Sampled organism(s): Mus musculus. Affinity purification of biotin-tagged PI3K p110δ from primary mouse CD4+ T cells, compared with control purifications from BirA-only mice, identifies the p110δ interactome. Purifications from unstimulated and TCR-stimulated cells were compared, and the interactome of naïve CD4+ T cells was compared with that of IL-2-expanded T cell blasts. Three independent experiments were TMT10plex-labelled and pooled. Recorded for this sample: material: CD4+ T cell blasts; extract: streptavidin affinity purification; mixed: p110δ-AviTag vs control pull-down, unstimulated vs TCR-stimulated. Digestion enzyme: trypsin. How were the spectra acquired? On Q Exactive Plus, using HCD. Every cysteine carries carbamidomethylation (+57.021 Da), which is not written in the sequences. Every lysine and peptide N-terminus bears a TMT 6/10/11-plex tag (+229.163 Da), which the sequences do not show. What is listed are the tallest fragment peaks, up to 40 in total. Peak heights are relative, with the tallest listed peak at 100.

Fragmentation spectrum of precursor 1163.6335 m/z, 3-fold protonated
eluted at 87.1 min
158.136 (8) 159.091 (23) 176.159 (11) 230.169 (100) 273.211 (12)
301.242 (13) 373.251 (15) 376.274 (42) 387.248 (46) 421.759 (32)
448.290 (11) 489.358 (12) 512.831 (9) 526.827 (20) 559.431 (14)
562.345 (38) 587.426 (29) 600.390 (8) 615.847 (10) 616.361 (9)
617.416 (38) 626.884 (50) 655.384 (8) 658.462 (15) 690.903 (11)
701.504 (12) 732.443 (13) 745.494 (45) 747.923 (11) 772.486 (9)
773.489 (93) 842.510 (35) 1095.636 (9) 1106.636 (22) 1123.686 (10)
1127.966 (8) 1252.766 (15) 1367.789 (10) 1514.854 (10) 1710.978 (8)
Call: KADCP[Oxidation]IAWANLM[Oxidation]LFDYKDQLK (40%); alternatively KADCPIAW[Oxidation]ANLM[Oxidation]LFDYKDQLK (25%); alternatively KADCP[Oxidation]IAW[Oxidation]ANLMLFDYKDQLK (5%); alternatively anything else (30%)
Neutral mass: 3487.879 Da
Assigned peaks under the best match: imm. W at 159.091 | whole tag at 230.169 | y1 at 376.274 | b3^2 at 387.248 | y2 at 489.358 | a1 at 559.431 | b1 at 587.426 | y3-NH3 at 600.390 | b7^2 at 615.847 | y3 at 617.416 | y6^2 at 626.884 | b2 at 658.462 | y4 at 732.443 | a3 at 745.494 | b3 at 773.489 | y6 at 1252.766 | y7 at 1367.789 | y8 at 1514.854 | y10-CH4SO at 1710.978